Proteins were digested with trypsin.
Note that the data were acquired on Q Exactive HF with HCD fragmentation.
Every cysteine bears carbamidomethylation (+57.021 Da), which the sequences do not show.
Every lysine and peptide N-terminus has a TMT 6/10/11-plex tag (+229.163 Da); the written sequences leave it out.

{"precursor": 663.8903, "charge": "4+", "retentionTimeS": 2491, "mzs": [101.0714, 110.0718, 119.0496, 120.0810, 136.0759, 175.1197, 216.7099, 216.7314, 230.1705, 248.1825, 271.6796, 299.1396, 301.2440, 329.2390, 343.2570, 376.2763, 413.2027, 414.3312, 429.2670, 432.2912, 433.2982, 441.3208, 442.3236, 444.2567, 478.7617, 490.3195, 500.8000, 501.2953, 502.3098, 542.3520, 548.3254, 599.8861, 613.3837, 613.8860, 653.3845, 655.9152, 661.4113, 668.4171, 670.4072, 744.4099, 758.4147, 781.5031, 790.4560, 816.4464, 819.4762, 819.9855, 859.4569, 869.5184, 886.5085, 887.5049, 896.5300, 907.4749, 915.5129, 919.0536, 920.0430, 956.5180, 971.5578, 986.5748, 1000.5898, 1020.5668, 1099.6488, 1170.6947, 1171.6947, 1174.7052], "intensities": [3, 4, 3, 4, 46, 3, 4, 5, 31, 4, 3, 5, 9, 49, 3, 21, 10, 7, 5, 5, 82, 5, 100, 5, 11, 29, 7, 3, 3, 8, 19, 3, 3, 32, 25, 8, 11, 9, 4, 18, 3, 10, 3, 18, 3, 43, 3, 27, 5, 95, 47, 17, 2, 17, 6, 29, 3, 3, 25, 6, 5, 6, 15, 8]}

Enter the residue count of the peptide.
Peptide length = 17 residues.

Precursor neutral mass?
2651.532 Da = 4 × (m/z − 1.00728).

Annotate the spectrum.
  101.0714 immonium Q
  136.0759 immonium Y
  230.1705 tag ion
  376.2763 y(1)
  413.2027 internal PSID
  429.2670 b(2)
  490.3195 y(2)
  542.3520 b(3)
  613.8860 b(7)(2+)
  653.3845 y(3)
  670.4072 b(4)
  816.4464 y(4)
  819.9855 b(11)(2+)
  915.5129 y(5)
  919.0536 b(13)(2+)
  1000.5898 b(14)(2+)

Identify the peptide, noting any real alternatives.
AQIQAQKPSIDVVYYNK
How sure: very high
Lower-ranked matches: none in contention

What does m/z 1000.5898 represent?
The peak at m/z 1000.5898 is b(14)(2+): the first 14 residues (AQIQAQKPSIDVVY), charge 2+.

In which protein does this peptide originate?
Sideroflexin-3 (Sfxn3, Q9JHY2), residues 303 to 319.

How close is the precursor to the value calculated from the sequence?
A theoretical m/z of 663.8887 puts the error at +2.5 ppm.